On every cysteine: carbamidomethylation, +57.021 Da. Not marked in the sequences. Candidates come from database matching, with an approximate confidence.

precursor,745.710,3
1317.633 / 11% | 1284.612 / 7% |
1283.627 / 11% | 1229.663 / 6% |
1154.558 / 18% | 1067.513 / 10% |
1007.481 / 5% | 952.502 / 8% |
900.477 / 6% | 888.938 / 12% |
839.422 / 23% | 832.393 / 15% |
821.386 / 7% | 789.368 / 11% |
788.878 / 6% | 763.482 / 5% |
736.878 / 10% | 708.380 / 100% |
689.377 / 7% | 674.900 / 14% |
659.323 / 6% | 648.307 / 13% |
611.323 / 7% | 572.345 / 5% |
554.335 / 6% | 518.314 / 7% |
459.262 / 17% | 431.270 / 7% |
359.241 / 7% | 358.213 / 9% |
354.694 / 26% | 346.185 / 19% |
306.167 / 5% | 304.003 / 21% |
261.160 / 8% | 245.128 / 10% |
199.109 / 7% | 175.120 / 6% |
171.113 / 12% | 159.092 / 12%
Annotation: 175.120 y(1) +R, 359.241 y(3) +LA, 611.323 y(5) +HD, 306.167 y(5)++, 708.380 y(6) +P, 354.694 y(6)++, 839.422 y(7) +M, 952.502 y(8) +L, 1154.558 y(10) +SD, 1317.633 y(11) +Y, 659.323 y(11)++, 788.878 y(14)++ +GTT, 832.393 y(15)++ +S, 888.938 y(16)++ +L, 199.109 b(2) +TP, 459.262 b(4) +FL, 572.345 b(5) +L, 1283.627 b(12), 346.185 y(6)-NH3++, 554.335 b(5)-H2O, 900.477 b(9)-H2O, 171.113 a(2), 431.270 a(4), 245.128 int(PF), 261.160 int(FL), 358.213 int(PFL)
Top candidate: TPFLLSGTTYSDLMPHDLAR - 99%
Mods: none
Chemical formula: C100H155N25O31S
Theoretical neutral mass: 2234.1042 Da
Explained intensity: 73%
Bond coverage: 12 of 19
Protein match: Trifunctional enzyme subunit beta, mitochondrial (hadhb, Q7ZTH6)
Location: 59-78
Neutral mass: 2234.108 Da
Stretches of unproven order: T1-P2, F3-L4, G7-T9, S11-D12, H16-D17, L18-A19

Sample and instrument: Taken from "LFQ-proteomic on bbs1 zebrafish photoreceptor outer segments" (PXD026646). Organism of origin: Danio rerio. The sample: material: photoreceptor outer segments (retina); genotype: wild type sibling; time: adult, 5 months; extract: sucrose gradient enriched outer segments. The proteins had been digested by trypsin. The fragmentation method was HCD, and the measurements were made on Q Exactive HF.